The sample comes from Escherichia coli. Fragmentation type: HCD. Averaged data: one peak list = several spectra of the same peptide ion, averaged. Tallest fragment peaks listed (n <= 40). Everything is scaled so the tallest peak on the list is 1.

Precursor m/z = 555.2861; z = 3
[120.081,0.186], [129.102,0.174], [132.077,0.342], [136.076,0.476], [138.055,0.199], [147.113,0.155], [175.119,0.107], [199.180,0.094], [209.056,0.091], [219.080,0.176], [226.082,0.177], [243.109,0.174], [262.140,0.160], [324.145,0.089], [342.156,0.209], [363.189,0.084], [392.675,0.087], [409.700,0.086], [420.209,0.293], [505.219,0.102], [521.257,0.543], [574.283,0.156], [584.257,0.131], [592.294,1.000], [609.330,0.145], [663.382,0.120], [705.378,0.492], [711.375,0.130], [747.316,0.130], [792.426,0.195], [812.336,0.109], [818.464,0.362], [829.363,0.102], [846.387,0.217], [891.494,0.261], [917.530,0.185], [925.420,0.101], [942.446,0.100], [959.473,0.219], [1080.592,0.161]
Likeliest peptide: NQGFHYVLIATGTDK, 99%
Mods: none
Chemical formula: C75H114N20O23
Theoretical neutral mass: 1662.8366 Da
Matched intensity: 75%
Protein: Putative oxidoreductase YgfK (ygfK, Q46811)
Taxon: Escherichia coli
Residues whose order the peaks leave open: N1-Q2, G3-F4
Assigned peaks:
[120.081,0.186] = imm F, [129.102,0.174] = y1-H2O+, [132.077,0.342] = ?, [136.076,0.476] = imm Y, [138.055,0.199] = ?, [147.113,0.155] = y1+, [175.119,0.107] = ?, [199.180,0.094] = ?, [209.056,0.091] = ?, [219.080,0.176] = ?, [226.082,0.177] = b2-NH3+, [243.109,0.174] = b2+, [262.140,0.160] = y2+, [324.145,0.089] = ?, [342.156,0.209] = int GFH, [363.189,0.084] = y3+, [392.675,0.087] = ?, [409.700,0.086] = ?, [420.209,0.293] = y4+, [505.219,0.102] = int GFHY, [521.257,0.543] = y5+, [574.283,0.156] = y6-H2O+, [584.257,0.131] = b5+, [592.294,1.000] = y6+, [609.330,0.145] = y11++, [663.382,0.120] = ?, [705.378,0.492] = y7+, [711.375,0.130] = y13++, [747.316,0.130] = b6+, [792.426,0.195] = ?, [812.336,0.109] = ?, [818.464,0.362] = y8+, [829.363,0.102] = b7-NH3+, [846.387,0.217] = b7+, [891.494,0.261] = ?, [917.530,0.185] = y9+, [925.420,0.101] = ?, [942.446,0.100] = b8-NH3+, [959.473,0.219] = b8+, [1080.592,0.161] = y10+